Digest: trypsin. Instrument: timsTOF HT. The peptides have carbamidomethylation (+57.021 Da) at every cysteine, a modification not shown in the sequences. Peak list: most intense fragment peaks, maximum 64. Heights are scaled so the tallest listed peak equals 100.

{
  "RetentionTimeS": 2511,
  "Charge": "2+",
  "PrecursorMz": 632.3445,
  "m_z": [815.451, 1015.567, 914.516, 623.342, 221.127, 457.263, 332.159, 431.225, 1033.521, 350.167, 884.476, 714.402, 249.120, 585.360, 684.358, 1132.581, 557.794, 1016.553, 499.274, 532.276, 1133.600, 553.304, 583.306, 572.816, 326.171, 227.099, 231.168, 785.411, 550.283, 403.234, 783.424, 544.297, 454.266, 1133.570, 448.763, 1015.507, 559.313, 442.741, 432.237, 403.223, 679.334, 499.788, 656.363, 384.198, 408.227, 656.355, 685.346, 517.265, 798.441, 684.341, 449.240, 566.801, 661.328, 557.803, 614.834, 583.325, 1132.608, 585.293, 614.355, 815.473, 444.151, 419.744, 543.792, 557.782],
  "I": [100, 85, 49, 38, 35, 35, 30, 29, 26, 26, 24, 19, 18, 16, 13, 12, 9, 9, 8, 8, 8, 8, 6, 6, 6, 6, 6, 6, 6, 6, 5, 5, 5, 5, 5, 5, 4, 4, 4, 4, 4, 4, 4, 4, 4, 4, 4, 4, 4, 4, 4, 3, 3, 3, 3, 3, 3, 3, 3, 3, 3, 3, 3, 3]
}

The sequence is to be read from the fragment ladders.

Charge 2+ and m/z 632.3445 put the neutral mass of the precursor at 1262.674 Da.

Beginning at water plus a proton (19.018), read the y ions from the C-terminus:
y2 231.168: +212.150 = possibly L/I + V (order not shown)
y4 457.263: +226.095 = possibly E + P (order not shown)
y5 585.360: +128.097 = K
y6 714.402: +129.042 = E
y7 815.451: +101.049 = T
y8 914.516: +99.065 = V
y9 1015.567: +101.051 = T
From the last y ion up to MH+: 248.11 = possibly F + T (order not shown)

Beginning at a proton (1.007), read the b ions from the N-terminus:
b2 249.120: +248.113 = possibly F + T (order not shown)
b3 350.167: +101.047 = T
b4 449.240: +99.073 = V
b5 550.283: +101.043 = T
b6 679.334: +129.051 = E
b ion 1033.521: +354.187 = an open gap
b ion 1132.581: +99.060 = V
From: last b ion; to: whole peptide (MH+ - H2O); difference: 113.09 = L/I

Sequence with mass gaps: [248.113]TVTEK[226.095]VL. L stands for leucine or isoleucine, which have the same mass.

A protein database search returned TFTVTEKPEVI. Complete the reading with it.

TF weighs 248.116, for the gap of 248.113.
PE weighs 226.095, for the gap of 226.095.
Total: 1262.676 Da calculated, 1262.674 Da from the precursor.

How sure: 99%
Peak annotations:
221.13  a2
231.17  y2
249.12  b2
326.17  int. PEV
332.16  b3-H2O
350.17  b3
408.23  y7²⁺
431.23  b4-H2O
448.76  y8-H2O²⁺
449.24  b4
454.27  int. KPEV
457.26  y4
499.27  y9-H2O²⁺
517.27  b9²⁺
532.28  b5-H2O
550.28  b5
557.79  b10-H2O²⁺
566.80  b10²⁺
572.82  y10-H2O²⁺
585.36  y5
623.34  prec-H2O²⁺
661.33  b6-H2O
679.33  b6
714.40  y6
815.45  y7
914.52  y8
1015.51  b9-H2O
1015.57  y9
1033.52  b9
1132.58  b10